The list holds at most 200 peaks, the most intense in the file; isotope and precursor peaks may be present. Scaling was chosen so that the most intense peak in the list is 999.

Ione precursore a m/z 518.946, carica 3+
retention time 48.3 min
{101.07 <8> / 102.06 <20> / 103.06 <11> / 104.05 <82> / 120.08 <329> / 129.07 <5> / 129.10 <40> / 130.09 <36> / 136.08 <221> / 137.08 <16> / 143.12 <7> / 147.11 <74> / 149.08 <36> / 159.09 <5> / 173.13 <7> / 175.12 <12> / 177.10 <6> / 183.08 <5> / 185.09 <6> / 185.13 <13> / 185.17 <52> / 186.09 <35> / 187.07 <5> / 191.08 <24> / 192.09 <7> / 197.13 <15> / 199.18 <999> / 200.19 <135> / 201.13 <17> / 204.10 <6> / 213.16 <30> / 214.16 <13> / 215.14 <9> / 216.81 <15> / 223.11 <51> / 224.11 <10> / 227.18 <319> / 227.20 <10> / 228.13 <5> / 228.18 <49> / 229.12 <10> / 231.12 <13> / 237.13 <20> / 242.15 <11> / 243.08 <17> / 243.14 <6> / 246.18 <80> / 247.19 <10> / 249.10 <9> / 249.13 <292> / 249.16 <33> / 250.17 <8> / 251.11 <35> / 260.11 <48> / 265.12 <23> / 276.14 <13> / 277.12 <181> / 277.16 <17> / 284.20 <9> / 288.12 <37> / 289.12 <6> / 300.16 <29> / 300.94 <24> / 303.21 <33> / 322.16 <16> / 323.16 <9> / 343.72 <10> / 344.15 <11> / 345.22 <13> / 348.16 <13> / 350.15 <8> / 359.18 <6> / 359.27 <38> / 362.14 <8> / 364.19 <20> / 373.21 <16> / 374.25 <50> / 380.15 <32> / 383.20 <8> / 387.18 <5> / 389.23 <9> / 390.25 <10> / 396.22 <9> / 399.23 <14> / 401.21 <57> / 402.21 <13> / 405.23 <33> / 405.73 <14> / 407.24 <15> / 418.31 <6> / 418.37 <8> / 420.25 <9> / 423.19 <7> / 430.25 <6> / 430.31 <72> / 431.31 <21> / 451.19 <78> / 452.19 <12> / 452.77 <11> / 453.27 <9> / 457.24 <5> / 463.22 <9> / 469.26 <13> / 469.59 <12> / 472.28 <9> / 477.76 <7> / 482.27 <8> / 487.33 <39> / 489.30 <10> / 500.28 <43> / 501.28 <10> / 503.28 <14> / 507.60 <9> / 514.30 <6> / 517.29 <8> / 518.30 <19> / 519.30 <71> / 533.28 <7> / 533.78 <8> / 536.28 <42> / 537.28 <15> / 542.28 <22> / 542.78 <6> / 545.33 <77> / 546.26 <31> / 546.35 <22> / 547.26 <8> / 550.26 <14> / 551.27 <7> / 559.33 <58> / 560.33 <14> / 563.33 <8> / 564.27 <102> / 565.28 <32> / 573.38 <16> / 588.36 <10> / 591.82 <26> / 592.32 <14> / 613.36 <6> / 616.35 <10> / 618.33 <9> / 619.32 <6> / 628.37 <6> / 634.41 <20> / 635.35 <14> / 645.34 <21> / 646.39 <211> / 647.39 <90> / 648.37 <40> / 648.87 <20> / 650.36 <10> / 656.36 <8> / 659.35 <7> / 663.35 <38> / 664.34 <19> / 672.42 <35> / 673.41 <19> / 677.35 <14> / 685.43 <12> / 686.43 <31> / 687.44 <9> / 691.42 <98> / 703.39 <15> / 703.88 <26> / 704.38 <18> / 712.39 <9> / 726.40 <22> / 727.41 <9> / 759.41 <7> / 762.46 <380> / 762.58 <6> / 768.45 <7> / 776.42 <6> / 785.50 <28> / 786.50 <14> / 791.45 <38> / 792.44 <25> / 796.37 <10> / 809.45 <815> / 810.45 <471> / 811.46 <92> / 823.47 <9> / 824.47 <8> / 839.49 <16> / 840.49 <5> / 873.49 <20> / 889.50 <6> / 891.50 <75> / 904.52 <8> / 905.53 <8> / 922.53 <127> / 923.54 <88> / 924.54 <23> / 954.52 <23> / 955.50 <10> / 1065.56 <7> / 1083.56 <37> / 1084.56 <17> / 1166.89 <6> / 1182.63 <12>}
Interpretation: MQLVEDLYRPYK 0.90
Mods: none; Share of listed intensity explained: 11%; Cleavages seen: 10 of 11; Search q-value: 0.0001; Precursor neutral mass: 1553.816 Da; Order taken from the database: P10-Y11
Annotation:
- 136.08: imm. Y
- 104.05: imm. M
- 147.11: y1
- 260.11: b2
- 129.10: y1-H2O
- 648.37: y10++
- 1083.56: y8
- 130.09: y1-NH3
- 591.82: y9++
- 703.88: y11-NH3++
- 954.52: y7
- 542.28: y8++
- 726.40: y5
- 102.06: imm. E
- 648.87: y10++ 13C
- 704.38: y11-NH3++ 13C
- 243.08: b2-NH3
- 1084.56: y8 13C
- 839.49: y6
- 137.08: imm. Y 13C
- 407.24: y3
- 703.39: y11-H2O++
- 1182.63: y9
- 712.39: y11++
- 420.25: y6++
- 389.23: y3-H2O
- 563.33: y4
- 533.78: y8-H2O++ 13C
- 101.07: imm. Q
- 1065.56: y8-H2O
- 533.28: y8-H2O++
- 477.76: y7++
- 542.78: y8++ 13C
- 840.49: y6 13C
Likely interfering peptide: LLYTDALVK/2 at m/z 518.32, with b2 227.18, y2 246.18, y3 359.27, b3 390.25, y4 430.31, y5 545.33, y6 646.39, y7 809.45, y8 922.53

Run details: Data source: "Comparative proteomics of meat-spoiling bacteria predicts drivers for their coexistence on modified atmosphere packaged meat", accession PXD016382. Conditions of this sample: material: bacterial cells; medium: meat simulation medium; time: exponential growth phase. Proteolytic enzyme: trypsin. Data were collected with HCD fragmentation on Q Exactive HF-X.